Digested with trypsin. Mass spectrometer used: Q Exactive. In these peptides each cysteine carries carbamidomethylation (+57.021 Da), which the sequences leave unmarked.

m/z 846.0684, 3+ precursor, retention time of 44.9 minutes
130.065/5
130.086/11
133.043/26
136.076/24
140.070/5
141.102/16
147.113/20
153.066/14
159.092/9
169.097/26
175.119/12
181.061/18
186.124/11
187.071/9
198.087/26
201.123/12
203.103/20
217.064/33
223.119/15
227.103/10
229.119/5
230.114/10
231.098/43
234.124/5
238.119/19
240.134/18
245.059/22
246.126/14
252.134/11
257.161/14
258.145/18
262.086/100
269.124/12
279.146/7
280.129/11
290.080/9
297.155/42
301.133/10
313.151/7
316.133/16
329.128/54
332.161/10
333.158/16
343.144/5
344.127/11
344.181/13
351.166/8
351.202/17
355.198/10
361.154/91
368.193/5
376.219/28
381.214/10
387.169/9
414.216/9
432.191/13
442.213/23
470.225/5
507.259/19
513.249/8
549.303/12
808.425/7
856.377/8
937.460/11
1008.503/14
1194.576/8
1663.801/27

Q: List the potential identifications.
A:
* M(ox)NVAPACLPEKDWAESTLMTQK (confidence 99%)

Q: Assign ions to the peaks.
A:
  130.086 y1-NH3
  133.043 imm. C(cam)
  147.113 y1
  159.092 imm. W
  198.087 b2-CH4SO
  240.134 int. APA
  245.059 b2-NH3
  257.161 y2-H2O
  258.145 y2-NH3
  262.086 b2
  297.155 b3-CH4SO
  329.128 int. PAC
  333.158 a3
  343.144 b3-H2O
  344.127 b3-NH3
  355.198 int. PEK
  361.154 b3
  368.193 b4-CH4SO
  376.219 y3
  387.169 int. WAE
  432.191 b4
  442.213 int. PACL
  470.225 int. PEKD
  507.259 y4
  808.425 y7
  856.377 b8-NH3
  937.460 y8
  1008.503 y9
  1194.576 y10
  1663.801 y14